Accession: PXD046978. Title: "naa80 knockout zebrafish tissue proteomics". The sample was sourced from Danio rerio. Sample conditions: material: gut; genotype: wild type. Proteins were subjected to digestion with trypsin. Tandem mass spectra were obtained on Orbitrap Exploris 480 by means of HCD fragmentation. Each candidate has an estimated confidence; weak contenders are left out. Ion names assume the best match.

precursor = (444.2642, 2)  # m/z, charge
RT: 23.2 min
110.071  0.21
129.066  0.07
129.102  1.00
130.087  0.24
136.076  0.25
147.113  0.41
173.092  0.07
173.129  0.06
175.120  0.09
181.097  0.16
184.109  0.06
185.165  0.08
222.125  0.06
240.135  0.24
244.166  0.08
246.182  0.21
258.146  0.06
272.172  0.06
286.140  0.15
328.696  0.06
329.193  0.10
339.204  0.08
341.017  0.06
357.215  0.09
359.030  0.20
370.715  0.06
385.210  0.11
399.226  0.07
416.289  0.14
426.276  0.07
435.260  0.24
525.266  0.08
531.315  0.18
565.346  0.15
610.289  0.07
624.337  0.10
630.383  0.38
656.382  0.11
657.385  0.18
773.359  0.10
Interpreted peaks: y1 +K at 147.113, y2 +V at 246.182, y4 +AV at 416.289, y5 +D at 531.315, y6 +V at 630.383, b2 +EK at 258.146, b3 +V at 357.215, y1-H2O at 129.102, y1-NH3 at 130.087, b2-H2O at 240.135, b3-H2O at 339.204, b5-H2O at 525.266, b6-H2O at 624.337, parent-H2O^2 at 435.260, internal VDA at 286.140, internal VDAV at 385.210
First choice: EKVDAVVK (99%)
PTMs: none
Molecular formula: C39H70N10O13
Theoretical neutral mass: 886.5124 Da
Share of listed intensity explained: 60%
Backbone bonds with an ion: 5 of 7
Source protein: Desmoplakin-A (dspa, A0A8M2BID5)
Location: 980-987
Organism: Danio rerio